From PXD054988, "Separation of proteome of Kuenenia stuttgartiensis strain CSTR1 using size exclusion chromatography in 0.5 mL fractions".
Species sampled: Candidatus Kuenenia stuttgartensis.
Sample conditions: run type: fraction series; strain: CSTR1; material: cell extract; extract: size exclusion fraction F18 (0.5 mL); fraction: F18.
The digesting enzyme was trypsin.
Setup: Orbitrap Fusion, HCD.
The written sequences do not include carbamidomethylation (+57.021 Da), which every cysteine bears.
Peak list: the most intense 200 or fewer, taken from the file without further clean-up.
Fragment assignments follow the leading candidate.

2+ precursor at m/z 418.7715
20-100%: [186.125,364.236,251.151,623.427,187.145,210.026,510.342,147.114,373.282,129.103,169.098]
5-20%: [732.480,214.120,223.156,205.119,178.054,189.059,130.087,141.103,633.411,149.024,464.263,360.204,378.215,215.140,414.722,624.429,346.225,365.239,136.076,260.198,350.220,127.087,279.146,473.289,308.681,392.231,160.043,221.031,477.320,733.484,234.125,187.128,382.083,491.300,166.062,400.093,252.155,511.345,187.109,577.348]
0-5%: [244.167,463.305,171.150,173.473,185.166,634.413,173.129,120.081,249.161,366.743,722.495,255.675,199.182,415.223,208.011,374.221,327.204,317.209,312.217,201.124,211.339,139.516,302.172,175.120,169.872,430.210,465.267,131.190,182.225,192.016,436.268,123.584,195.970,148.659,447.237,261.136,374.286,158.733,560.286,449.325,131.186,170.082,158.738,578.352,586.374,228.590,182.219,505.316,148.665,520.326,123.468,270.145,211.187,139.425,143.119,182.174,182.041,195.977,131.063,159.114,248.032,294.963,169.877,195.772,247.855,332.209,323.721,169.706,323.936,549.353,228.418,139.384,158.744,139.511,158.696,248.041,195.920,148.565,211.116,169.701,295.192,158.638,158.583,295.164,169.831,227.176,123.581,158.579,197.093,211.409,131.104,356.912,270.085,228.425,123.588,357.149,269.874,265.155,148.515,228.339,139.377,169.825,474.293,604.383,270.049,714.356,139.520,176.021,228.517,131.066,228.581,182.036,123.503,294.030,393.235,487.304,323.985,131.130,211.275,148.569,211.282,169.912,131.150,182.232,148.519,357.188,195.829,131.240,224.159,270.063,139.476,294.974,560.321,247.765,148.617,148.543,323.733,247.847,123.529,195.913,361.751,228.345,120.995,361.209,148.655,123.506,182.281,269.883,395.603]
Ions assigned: y1-H2O = 129.103, y1-NH3 = 130.087, y1 = 147.114, a2 = 186.125, a2 13C = 187.128, b2-NH3 = 197.093, b2 = 214.120, y4^2 = 255.675, y2 = 260.198, y5^2 = 312.217, b3 = 327.204, int VIH = 350.220, y6^2 = 361.751, int IHI = 364.236, int IHI 13C = 365.239, y3 = 373.282, y3 13C = 374.286, a4 = 436.268, b4-NH3 = 447.237, int VIHI = 463.305, b4 = 464.263, b4 13C = 465.267, int IHII = 477.320, y4 = 510.342, y4 13C = 511.345, a5 = 549.353, b5-NH3 = 560.321, b5 = 577.348, b5 13C = 578.352, y5 = 623.427, y5 13C = 624.429, y6 = 722.495
Candidate peptides: {"NVIHIIK": "very strong, 98%"}
Modifications: none; Chemical formula: C39H69N11O9; Calculated mass: 835.5280 Da; Precursor mass error: +0.6 ppm; Matched intensity: 37%; Residues the ladder does not order: none